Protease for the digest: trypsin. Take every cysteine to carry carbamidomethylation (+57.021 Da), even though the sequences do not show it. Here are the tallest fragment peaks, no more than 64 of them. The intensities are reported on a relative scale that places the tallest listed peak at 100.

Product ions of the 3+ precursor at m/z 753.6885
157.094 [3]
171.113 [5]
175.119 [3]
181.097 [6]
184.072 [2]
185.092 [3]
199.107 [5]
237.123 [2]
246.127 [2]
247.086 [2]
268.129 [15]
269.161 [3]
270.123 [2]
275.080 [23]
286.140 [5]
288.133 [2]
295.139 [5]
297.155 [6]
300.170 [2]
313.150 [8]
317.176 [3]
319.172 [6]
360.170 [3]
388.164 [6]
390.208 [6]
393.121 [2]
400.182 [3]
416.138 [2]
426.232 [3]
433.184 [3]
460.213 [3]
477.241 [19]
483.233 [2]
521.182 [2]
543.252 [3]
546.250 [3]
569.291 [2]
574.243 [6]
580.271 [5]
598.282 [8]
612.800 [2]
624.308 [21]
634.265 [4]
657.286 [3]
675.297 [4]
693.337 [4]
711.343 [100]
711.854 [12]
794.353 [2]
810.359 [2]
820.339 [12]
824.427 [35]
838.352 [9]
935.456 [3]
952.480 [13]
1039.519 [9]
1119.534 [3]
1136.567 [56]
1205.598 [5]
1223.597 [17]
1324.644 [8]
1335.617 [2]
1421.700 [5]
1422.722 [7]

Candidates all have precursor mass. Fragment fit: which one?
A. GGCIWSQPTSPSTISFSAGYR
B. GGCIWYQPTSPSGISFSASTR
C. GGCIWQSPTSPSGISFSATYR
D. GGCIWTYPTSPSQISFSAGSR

D, which is GGCIWTYPTSPSQISFSAGSR. Count of matched b and y ions: 4 for A, 4 for B, 4 for C and 18 for D.

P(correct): 99%
Fragment ions: y7 (711.343), y11 (1136.567), y8 (824.427), b3 (275.080), y6 (624.308), y5 (477.241), y12 (1223.597), int(PTS-18) (268.129), y9 (952.480), b7-18 (820.339), b7 (838.352), y10 (1039.519), y13 (1324.644), int(PSQ) (313.150), int(PTSPSQ) (598.282), b5 (574.243), b4 (388.164), y4 (390.208), int(PT-18) (181.097), y3 (319.172), y14 (1421.700), int(PSQ-18) (295.139), int(PTS) (286.140), y12-18 (1205.598), int(PT-28) (171.113), int(PT) (199.107), b6 (675.297), y7-18 (693.337), y1 (175.119), a5 (546.250), y11-17 (1119.534), a4 (360.170), int(SP) (185.092), b6-18 (657.286), int(SPSQ) (400.182), int(PSQI) (426.232), y5-17 (460.213), y9-17 (935.456), int(WT-18) (270.123), a7 (810.359), int(IW) (300.170), int(WT) (288.133), a3 (247.086)